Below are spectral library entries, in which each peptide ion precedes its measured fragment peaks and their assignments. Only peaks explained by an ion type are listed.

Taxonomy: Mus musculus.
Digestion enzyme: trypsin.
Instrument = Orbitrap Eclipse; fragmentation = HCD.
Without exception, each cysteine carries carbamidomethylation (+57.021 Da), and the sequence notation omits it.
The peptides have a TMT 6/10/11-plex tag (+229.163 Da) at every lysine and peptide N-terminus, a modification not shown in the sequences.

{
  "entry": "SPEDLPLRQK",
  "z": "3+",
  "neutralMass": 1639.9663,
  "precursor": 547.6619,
  "msms": [[230.170, 100, "tag ion"], [289.207, 15, "a1"], [317.202, 22, "b1"], [342.130, 11, "int PED"], [376.276, 26, "y1"], [427.276, 7, "y5-NH3^2"], [435.790, 7, "y5^2"], [492.332, 55, "y6^2"], [504.334, 13, "y2"], [543.298, 8, "b3"], [643.409, 11, "y3-NH3"], [658.325, 62, "b4"], [662.893, 13, "y9^2"], [771.408, 13, "b5"], [853.545, 11, "y5-NH3"]]
}
Reliability: 99%

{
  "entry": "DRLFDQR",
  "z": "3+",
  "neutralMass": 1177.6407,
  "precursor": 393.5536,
  "msms": [[112.087, 15, "R-NH3 immonium"], [120.081, 65, "F immonium"], [157.108, 6, "y1-H2O"], [158.092, 13, "y1-NH3"], [175.119, 49, "y1"], [230.170, 35, "tag ion"], [251.153, 24, "b2^2"], [285.167, 9, "y2-H2O"], [286.151, 25, "y2-NH3"], [303.177, 100, "y2"], [345.197, 24, "b1"], [418.204, 9, "y3"], [438.742, 10, "b5^2"], [484.271, 38, "b2-NH3"], [532.287, 6, "int RLFD"], [565.273, 8, "y4"], [597.355, 12, "b3-NH3"]]
}
Reliability: 99%